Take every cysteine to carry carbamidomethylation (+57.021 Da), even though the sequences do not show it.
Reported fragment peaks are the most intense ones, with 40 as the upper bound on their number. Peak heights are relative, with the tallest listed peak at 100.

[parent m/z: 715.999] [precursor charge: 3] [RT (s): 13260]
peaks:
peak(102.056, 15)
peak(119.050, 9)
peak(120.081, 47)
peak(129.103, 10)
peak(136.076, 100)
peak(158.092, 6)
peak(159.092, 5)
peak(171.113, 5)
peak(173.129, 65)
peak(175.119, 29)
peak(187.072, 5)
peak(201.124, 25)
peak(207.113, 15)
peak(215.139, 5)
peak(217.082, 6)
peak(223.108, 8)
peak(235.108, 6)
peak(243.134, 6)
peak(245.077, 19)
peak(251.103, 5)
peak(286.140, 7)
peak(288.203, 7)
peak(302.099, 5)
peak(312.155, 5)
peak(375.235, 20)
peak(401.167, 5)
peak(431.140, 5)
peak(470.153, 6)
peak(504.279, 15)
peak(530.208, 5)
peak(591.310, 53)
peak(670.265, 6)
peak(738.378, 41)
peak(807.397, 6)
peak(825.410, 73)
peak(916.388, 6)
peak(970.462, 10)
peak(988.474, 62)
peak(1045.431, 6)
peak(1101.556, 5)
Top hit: SLEGEDGLDEIYSFSESLR
Reliability: confident, 99%
Modifications: none
Intensity explained: 95%
Bonds covered: 11 of 18
From protein: X-ray repair cross-complementing protein 5 (XRCC5, P13010)
Measured neutral mass: 2144.975 Da
Order not shown by the fragments: S1-L2, E3-D9
Assignments: 102.056 = imm(E), 120.081 = imm(F), 136.076 = imm(Y), 158.092 = y1-NH3, 171.113 = int(GL), 173.129 = a2, 175.119 = y1, 187.072 = int(EG), 201.124 = b2, 207.113 = int(SF-CO), 215.139 = int(LE-CO), 217.082 = int(SE), 223.108 = int(YS-CO), 235.108 = int(SF), 243.134 = int(LE), 245.077 = int(ED), 251.103 = int(YS), 286.140 = int(DGL), 288.203 = y2, 302.099 = int(GED), 312.155 = b3-H2O, 375.235 = y3, 401.167 = int(DGLD), 431.140 = int(EGED), 504.279 = y4, 591.310 = y5, 670.265 = b7-H2O, 738.378 = y6, 807.397 = y7-H2O, 825.410 = y7, 916.388 = b9, 970.462 = y8-H2O, 988.474 = y8, 1045.431 = b10, 1101.556 = y9

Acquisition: The biological source of the sample is Homo sapiens. Fragmented using HCD.